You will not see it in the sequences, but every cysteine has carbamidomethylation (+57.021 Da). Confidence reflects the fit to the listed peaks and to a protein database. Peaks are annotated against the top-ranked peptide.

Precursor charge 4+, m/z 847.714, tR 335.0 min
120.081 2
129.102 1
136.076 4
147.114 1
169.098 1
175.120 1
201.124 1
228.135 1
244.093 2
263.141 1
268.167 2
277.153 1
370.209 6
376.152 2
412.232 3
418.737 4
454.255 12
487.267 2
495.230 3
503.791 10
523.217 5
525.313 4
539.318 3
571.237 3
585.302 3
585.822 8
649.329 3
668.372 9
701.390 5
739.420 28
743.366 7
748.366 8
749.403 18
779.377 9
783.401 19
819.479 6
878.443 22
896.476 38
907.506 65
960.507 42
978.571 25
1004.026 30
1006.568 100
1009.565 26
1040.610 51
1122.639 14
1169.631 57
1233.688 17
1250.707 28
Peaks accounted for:
129.102,y1-H2O
136.076,Imm-Y
147.114,y1
169.098,int(AP)
228.135,int(VQ)
244.093,int(EN)
263.141,int(VY)
268.167,int(PAV)
277.153,int(YL)
370.209,b7++
412.232,y3
418.737,b8++
454.255,b9++
503.791,b10++
525.313,y4
571.237,int(PTEEN)
668.372,b6
739.420,b7
783.401,y6
896.476,y7
907.506,b9
960.507,y16++
978.571,a10
1004.026,y17++
1006.568,b10
1009.565,y8
1122.639,y9
1169.631,b11
1233.688,y10-NH3
1250.707,y10
Interpretation: RSPVVEAPAVYLVSPTEENVQLLLEELHQK
Confidence: 99%
Modified residues: none
Chemical formula: C152H247N39O48
Theoretical neutral mass: 3386.8086 Da
Bonds covered: 16 of 29
Order taken from the database: R1-E6, L12-V13, P15-V20, H28-Q29

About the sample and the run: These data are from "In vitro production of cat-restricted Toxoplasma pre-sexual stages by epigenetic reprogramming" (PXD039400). Organisms in this study: Homo sapiens and Toxoplasma gondii RH. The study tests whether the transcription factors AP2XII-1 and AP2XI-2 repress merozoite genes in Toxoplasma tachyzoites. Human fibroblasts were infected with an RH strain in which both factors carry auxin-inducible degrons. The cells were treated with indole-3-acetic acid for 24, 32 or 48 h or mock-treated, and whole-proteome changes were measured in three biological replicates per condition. Sample conditions: strain: RH AP2XII-1 mAID / AP2XI-2 mAID; material: infected human foreskin fibroblast cells; genotype: AP2XII-1 and AP2XI-2 conditional double knockdown (auxin-inducible degron); treatment: indole-3-acetic acid (AP2 depletion); time: 48 h; medium: DMEM with 10% fetal bovine serum. Cleaved with trypsin. Acquisition instrument: Q Exactive HF.